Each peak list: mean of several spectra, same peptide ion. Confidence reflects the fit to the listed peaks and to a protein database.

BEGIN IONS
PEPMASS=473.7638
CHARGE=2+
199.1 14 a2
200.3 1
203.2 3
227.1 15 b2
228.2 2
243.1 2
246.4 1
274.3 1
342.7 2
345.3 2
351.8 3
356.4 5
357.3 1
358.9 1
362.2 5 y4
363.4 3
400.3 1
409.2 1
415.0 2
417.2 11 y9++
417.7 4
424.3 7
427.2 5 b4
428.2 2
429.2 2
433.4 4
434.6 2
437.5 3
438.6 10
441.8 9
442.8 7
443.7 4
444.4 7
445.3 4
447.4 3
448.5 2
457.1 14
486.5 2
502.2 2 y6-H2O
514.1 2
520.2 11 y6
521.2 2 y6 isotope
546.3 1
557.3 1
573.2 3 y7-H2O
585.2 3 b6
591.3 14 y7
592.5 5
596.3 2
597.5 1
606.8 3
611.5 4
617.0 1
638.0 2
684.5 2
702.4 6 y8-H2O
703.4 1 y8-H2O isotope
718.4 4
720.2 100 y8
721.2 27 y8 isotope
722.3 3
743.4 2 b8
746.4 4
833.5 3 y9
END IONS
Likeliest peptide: LIEASAGTGK 99%
Modified residues: none | Chemical formula: C40H71N11O15 | Calculated monoisotopic mass: 945.5131 Da | Explained intensity: 60% | Cleavages seen: 6 of 9 | Residues whose order the peaks leave open: S5-A6, G7-T8, G9-K10

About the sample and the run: The specimen is from Escherichia coli. The fragments were produced by CID. Fragments were measured at unit resolution, so match them within 0.5 m/z.